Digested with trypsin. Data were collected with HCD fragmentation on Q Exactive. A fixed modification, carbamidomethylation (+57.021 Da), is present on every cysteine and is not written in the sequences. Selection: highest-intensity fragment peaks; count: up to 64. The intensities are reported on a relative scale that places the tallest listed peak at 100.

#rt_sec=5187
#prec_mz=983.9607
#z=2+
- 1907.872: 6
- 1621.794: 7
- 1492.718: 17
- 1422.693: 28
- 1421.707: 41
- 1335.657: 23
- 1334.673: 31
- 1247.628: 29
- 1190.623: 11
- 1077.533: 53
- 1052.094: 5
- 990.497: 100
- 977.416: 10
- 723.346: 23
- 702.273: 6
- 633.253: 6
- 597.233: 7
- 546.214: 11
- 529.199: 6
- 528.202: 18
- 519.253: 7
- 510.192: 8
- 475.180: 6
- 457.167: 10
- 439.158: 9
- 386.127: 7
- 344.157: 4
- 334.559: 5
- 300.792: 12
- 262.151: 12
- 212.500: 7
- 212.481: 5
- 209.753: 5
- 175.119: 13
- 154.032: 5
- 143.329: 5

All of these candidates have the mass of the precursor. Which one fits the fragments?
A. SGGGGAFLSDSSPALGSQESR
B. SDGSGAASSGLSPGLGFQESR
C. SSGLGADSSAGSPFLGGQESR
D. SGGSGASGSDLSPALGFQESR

SDGSGAASSGLSPGLGFQESR, listed as B.

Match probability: 0.99
Fragment ions: y1 = 175.12; y2 = 262.15; b5-H2O = 386.13; b6-H2O = 457.17; b6 = 475.18; y4 = 519.25; b7-H2O = 528.20; b7 = 546.21; b8 = 633.25; b9-H2O = 702.27; y6 = 723.35; b12 = 977.42; y9 = 990.50; y10 = 1077.53; y11 = 1190.62; y12 = 1247.63; y13 = 1334.67; y14 = 1421.71; y15 = 1492.72